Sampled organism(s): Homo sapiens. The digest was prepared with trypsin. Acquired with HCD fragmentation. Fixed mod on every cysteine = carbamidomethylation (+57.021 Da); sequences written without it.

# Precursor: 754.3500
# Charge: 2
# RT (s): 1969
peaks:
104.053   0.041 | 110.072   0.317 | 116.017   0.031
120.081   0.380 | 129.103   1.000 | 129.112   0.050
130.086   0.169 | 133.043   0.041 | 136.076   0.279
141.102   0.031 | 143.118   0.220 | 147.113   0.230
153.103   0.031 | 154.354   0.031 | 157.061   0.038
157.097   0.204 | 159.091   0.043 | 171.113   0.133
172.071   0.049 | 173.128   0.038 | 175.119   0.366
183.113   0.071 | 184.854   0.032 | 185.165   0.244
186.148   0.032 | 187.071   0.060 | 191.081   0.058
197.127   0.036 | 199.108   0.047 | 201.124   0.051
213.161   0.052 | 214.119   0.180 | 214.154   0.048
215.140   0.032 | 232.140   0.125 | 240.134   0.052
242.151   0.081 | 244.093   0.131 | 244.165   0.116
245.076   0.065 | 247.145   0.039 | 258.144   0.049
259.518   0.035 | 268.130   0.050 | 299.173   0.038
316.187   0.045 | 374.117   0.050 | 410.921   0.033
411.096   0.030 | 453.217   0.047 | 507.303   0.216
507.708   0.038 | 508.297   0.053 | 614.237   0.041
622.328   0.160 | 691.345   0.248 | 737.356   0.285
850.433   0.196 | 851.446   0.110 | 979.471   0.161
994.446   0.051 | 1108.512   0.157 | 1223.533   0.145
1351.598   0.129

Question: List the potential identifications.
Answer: [Carbamyl]-IGADEEIDDFKGR
Estimated confidence: fairly confident, 90%

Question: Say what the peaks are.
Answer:
imm F	120.08
a1+	129.10
imm R	129.11
b1+	157.10
y1+	175.12
internal-AD	187.07
b2+	214.12
y2+	232.14
internal-GAD	244.09
internal-DE	245.08
internal-DEE	374.12
y4+	507.30
y5+	622.33
y6+	737.36
y7+	850.43
y8+	979.47
y9+	1108.51
y10+	1223.53
y12+	1351.60

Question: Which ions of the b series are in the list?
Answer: b1 and b2.

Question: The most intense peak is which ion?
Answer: mz=129.103; ion=a1+; description=the first residue (I), charge 1+, minus CO

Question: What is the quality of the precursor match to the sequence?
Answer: The deviation from the calculated m/z of 754.3548 is -6.4 ppm.